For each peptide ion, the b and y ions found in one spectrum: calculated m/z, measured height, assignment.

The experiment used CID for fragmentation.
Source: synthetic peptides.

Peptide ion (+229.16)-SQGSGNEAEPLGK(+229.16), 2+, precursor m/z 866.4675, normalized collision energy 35
317.202,0.040 [b1]
376.276,0.080 [y1]
433.297,0.170 [y2]
445.261,0.070 [b2]
486.782,0.010 [y7++]
502.282,0.040 [b3]
546.381,0.030 [y3]
572.314,0.010 [y9++]
589.314,0.050 [b4]
643.434,1.000 [y4]
644.341,0.180 [y11++]
646.336,0.030 [b5]
760.379,0.100 [b6]
772.477,0.110 [y5]
843.514,0.240 [y6]
889.421,0.190 [b7]
960.458,0.160 [b8]
972.556,0.050 [y7]
1086.599,0.030 [y8]
1089.501,0.790 [b9]
1143.621,0.070 [y9]
1186.554,0.020 [b10]
1230.653,0.040 [y10]
1287.674,0.090 [y11]
1299.638,0.110 [b11]
1356.659,0.050 [b12]
1415.733,0.030 [y12]

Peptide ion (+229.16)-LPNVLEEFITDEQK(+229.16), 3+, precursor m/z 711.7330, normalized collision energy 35
317.192,0.011 [y3++]
343.254,0.091 [b1]
376.276,1.000 [y1]
425.229,0.045 [y5++]
504.334,0.796 [y2]
554.350,0.034 [b3]
555.306,0.068 [y7++]
619.827,0.045 [y8++]
633.377,0.375 [y3]
653.418,0.136 [b4]
684.348,0.296 [y9++]
748.404,0.466 [y4]
766.502,0.159 [b5]
849.452,0.659 [y5]
895.545,0.148 [b6]
962.536,0.114 [y6]
1024.588,0.284 [b7]
1109.604,0.023 [y7]
1171.656,0.205 [b8]
1284.740,0.261 [b9]
1385.788,0.034 [b10]
1500.815,0.023 [b11]

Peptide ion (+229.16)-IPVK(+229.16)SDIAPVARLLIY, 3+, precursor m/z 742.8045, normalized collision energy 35
343.254,0.150 [b1]
448.820,0.010 [b4++]
492.336,0.010 [b5++]
549.850,0.540 [b6++]
606.392,0.110 [b7++]
641.910,0.120 [b8++]
690.437,0.020 [b9++]
775.490,0.020 [b11++]
844.519,0.070 [y13++]
853.540,0.020 [b12++]
894.053,0.010 [y14++]
942.580,1.000 [y15++]
944.593,0.170 [y8]
966.624,0.030 [b14++]
1015.630,0.050 [y9]
1023.166,0.010 [b15++]
1128.714,0.210 [y10]
1330.773,0.020 [y12]

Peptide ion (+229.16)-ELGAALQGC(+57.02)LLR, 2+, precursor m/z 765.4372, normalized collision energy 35
288.203,0.030 [y2]
359.213,0.630 [b1]
401.287,0.040 [y3]
472.297,0.290 [b2]
501.282,0.020 [y9++]
529.318,0.290 [b3]
529.792,0.030 [y10++]
561.318,0.870 [y4]
600.355,0.380 [b4]
618.339,0.250 [y5]
671.393,0.650 [b5]
746.398,0.270 [y6]
784.477,0.360 [b6]
859.482,0.350 [y7]
912.535,0.350 [b7]
930.519,0.410 [y8]
969.557,0.830 [b8]
1001.556,0.270 [y9]
1058.578,1.000 [y10]
1129.587,0.160 [b9]
1171.662,0.860 [y11]
1242.671,0.200 [b10]
1355.755,0.290 [b11]

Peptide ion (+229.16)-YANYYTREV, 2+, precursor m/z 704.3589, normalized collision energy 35
247.129,0.010 [y2]
252.642,0.010 [y4++]
393.234,0.120 [b1]
403.230,0.040 [y3]
464.271,0.090 [b2]
504.278,0.060 [y4]
508.246,0.010 [y8++]
578.314,0.120 [b3]
581.298,0.190 [b7++]
645.819,1.000 [b8++]
667.341,0.120 [y5]
741.377,0.260 [b4]
830.404,0.080 [y6]
904.440,0.290 [b5]
944.447,0.140 [y7]
1005.488,0.120 [b6]
1015.484,0.310 [y8]
1161.589,0.020 [b7]

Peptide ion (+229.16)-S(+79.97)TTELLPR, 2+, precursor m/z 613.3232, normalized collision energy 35
175.119,0.040 [y1]
272.172,0.460 [y2]
385.256,0.350 [y3]
397.169,0.190 [b1]
415.243,0.040 [y7++]
498.216,1.000 [b2]
599.264,0.060 [b3]
627.382,0.170 [y5]
728.430,0.390 [y6]
829.478,0.440 [y7]
841.391,0.330 [b5]
954.475,0.630 [b6]
1051.527,0.020 [b7]